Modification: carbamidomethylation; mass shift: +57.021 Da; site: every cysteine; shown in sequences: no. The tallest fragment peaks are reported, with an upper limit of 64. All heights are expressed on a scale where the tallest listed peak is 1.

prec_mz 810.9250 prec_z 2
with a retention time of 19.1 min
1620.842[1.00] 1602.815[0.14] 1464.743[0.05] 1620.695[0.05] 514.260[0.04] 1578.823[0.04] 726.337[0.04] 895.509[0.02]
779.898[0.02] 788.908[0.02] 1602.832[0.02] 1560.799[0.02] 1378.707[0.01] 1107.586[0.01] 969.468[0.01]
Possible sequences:
#1 IERDPDIEGPARPR - possible, 60%
Observed mass: 1619.835 Da
Identified fragments:
  514.260 b4
  726.337 b6
  895.509 y8
  1107.586 y10
  1378.707 y12
  1620.842 precursor

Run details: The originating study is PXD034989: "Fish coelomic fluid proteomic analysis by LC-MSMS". For digestion, trypsin was used. MS/MS acquired on timsTOF Pro.